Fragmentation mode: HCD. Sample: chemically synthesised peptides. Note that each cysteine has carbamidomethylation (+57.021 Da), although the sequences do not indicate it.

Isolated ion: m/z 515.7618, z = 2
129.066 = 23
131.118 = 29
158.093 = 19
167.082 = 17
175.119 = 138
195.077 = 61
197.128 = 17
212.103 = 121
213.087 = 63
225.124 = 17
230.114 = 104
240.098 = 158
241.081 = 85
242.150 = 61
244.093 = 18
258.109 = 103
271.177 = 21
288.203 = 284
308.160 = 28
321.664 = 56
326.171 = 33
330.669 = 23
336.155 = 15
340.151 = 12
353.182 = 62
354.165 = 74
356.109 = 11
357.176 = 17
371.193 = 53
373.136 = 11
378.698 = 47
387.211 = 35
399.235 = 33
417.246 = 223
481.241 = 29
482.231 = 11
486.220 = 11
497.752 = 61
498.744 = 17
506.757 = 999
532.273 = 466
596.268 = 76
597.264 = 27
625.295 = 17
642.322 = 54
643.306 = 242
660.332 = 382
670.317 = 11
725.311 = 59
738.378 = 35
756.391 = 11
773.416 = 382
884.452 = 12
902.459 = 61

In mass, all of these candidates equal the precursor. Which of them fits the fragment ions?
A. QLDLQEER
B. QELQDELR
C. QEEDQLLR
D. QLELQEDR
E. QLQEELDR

B. Matched fragment ions of the b and y series: 4 for A, 11 for B, 6 for C, 6 for D and 4 for E.

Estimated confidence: high
Ion assignments: 158.093 -> y1-NH3, 175.119 -> y1, 230.114 -> a2, 240.098 -> b2-H2O, 241.081 -> b2-NH3, 242.150 -> int(LQ), 244.093 -> int(QD), 258.109 -> b2, 271.177 -> y2-NH3, 288.203 -> y2, 321.664 -> y5-H2O++, 330.669 -> y5++, 353.182 -> b3-H2O, 354.165 -> b3-NH3, 357.176 -> int(LQD), 371.193 -> b3, 373.136 -> int(QDE), 378.698 -> y6-NH3++, 387.211 -> y6++, 399.235 -> y3-H2O, 417.246 -> y3, 481.241 -> b4-H2O, 486.220 -> int(ELQD), 506.757 -> precursor-H2O++, 532.273 -> y4, 596.268 -> b5-H2O, 642.322 -> y5-H2O, 643.306 -> y5-NH3, 660.332 -> y5, 725.311 -> b6-H2O, 756.391 -> y6-NH3, 773.416 -> y6, 884.452 -> y7-H2O, 902.459 -> y7